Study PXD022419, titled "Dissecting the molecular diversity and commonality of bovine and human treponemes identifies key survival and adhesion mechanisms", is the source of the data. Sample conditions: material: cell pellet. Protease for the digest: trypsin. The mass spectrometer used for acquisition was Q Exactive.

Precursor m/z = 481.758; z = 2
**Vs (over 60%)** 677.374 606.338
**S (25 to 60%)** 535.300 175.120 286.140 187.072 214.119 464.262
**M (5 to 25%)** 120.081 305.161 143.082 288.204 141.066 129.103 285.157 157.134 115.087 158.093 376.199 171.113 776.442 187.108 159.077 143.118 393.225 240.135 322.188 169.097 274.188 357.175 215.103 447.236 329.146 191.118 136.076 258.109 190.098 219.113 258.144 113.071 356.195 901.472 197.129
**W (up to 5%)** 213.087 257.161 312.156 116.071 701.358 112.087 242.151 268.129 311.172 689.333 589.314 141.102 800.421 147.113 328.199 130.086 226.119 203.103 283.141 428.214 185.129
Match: ADVAAAAAFR
Confidence: secure
PTMs: none; Theoretical neutral mass: 961.4981 Da; Matched intensity: 78%; Protein match: 2',3'-cyclic-nucleotide 2'-phosphodiesterase/3'-nucleotidase (HMPREF9195_00555, A0AA87TFS9); Position in protein: 416-425; Measured neutral mass: 961.501 Da; Residues the ladder does not order: A1-D2
Labelled peaks: 677.374 is y7+, 606.338 is y6+, 535.300 is y5+, 175.120 is y1+, 286.140 is b3+, 187.072 is b2+, 214.119 is internal AAA, 464.262 is y4+, 120.081 is immonium F, 305.161 is y2-NH3+, 143.082 is internal AA, 285.157 is internal AAAA, 115.087 is internal AA-CO, 158.093 is y1-NH3+, 376.199 is y3-NH3+, 171.113 is internal VA, 776.442 is y8+, 187.108 is internal DV-CO, 159.077 is a2+, 143.118 is internal VA-CO, 393.225 is y3+, 322.188 is y2+, 357.175 is b4+, 215.103 is internal DV, 447.236 is y4-NH3+, 191.118 is internal AF-CO, 219.113 is internal AF, 258.144 is a3+, 112.087 is immonium R-NH3, 242.151 is internal VAA, 268.129 is b3-H2O+, 589.314 is y6-NH3+, 428.214 is b5+